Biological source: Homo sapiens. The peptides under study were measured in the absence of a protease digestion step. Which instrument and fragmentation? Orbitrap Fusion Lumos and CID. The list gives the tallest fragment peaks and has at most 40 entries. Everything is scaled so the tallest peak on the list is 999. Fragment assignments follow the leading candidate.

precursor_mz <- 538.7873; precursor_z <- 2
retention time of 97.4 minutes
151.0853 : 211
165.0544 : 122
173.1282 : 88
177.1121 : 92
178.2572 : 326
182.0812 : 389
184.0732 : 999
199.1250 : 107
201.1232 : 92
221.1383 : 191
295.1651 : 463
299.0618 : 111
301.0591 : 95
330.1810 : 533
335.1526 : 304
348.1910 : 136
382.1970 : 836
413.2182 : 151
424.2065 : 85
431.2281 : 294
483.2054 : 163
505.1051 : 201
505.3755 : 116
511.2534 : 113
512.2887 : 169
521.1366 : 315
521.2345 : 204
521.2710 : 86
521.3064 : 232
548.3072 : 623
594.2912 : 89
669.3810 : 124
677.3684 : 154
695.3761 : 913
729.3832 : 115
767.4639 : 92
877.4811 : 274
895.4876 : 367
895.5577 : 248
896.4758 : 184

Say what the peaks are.
int SI-CO (173.13), y1 (182.08), int SI (201.12), y2 (295.17), b3-H2O (330.18), b3 (348.19), y3 (382.20), y4-H2O (511.25), b5 (548.31), b6-H2O (677.37), b6 (695.38), y6 (729.38), b8-H2O (877.48), b8 (895.49)

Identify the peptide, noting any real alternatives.
TFVSIFSLY (near certain, 99%)

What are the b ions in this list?
b3, b5, b6 and b8.